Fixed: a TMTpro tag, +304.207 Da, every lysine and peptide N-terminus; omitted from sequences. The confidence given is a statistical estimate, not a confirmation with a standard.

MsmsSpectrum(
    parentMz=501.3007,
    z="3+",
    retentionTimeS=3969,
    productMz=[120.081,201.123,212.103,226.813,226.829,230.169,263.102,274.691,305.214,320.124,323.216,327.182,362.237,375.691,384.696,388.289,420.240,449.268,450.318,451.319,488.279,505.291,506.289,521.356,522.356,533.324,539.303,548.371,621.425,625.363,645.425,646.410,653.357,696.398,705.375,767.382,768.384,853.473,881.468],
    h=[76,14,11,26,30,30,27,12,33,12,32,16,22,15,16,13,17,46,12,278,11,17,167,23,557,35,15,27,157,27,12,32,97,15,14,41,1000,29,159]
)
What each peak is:
m/z 451.319: y1
m/z 522.356: y2
m/z 621.425: y3
m/z 362.237: b1
m/z 449.268: b2
m/z 506.289: b3
m/z 653.357: b4
m/z 768.384: b5
m/z 881.468: b6
m/z 488.279: b3-H2O
m/z 625.363: a4
m/z 853.473: a6
m/z 263.102: internal-FD
m/z 320.124: internal-GFD
m/z 120.081: imm F
m/z 305.214: intact tag
Candidate: GSGFDIVAK
Confidence: firm
Competing matches: n/a
Modified residues: only the fixed ones
Elemental formula: C56[13C]14H114N12[15N]4O19
Bond coverage: 8 of 8
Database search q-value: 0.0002
Protein: Putative transcriptional regulator (Bd3465, Q6MHS5)
Protein positions: 67-75
Residues whose order the peaks leave open: none

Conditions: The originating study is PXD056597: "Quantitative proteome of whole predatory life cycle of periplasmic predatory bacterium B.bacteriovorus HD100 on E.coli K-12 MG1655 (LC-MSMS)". This sample is of Bdellovibrio bacteriovorus HD100 origin. Sample conditions: strain: HD100 and K-12 MG1655; material: cell pellet; genotype: wild type; medium: Ca/HEPES buffer. Protease for the digest: trypsin. What were the spectra measured on? Orbitrap Fusion Lumos.